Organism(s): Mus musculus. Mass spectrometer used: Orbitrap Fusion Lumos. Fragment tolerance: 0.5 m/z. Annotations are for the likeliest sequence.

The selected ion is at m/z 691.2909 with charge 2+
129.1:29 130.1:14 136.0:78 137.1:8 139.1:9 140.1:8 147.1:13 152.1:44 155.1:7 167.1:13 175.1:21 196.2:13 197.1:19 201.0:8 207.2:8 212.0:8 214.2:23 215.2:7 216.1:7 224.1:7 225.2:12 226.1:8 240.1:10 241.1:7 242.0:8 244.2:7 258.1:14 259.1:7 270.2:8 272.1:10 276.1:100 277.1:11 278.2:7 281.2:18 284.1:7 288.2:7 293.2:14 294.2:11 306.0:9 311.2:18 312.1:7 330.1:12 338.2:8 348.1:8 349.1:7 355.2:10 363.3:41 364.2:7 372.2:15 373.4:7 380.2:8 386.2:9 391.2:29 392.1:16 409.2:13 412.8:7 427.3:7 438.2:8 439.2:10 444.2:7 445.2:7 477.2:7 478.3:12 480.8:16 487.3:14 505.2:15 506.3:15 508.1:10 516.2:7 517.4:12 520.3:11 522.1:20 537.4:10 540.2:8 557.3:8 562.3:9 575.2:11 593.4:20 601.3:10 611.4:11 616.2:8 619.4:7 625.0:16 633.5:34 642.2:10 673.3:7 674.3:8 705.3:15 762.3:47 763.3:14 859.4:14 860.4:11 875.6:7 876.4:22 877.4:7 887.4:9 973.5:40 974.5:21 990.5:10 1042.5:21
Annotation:
m/z 175.1: y1
m/z 276.1: y2
m/z 391.2: y3
m/z 520.3: y4
m/z 705.3: y6
m/z 762.3: y7
m/z 876.4: y8
m/z 973.5: y9
m/z 487.3: y9++
m/z 242.0: b2
m/z 409.2: b3
m/z 506.3: b4
m/z 258.1: y2-H2O
m/z 1042.5: y10-H3PO4
m/z 224.1: b2-H2O
m/z 225.2: b2-NH3
m/z 311.2: b3-H3PO4
m/z 214.2: a2
m/z 478.3: a4 or y9-H2O++
m/z 763.3: y7 isotope
m/z 877.4: y8 isotope
m/z 974.5: y9 isotope
Candidate: QLS[Phospho]PNGGQEDTR 99%
Modified residues: phosphorylation on S3; Calculated monoisotopic mass: 1380.5671 Da; Intensity explained: 34%; Cleavages seen: 9 of 11; From protein: C-Jun-amino-terminal kinase-interacting protein 3 (Mapk8ip3, Q9ESN9); Organism: Mus musculus; Residues the ladder does not order: Q1-L2, G7-Q8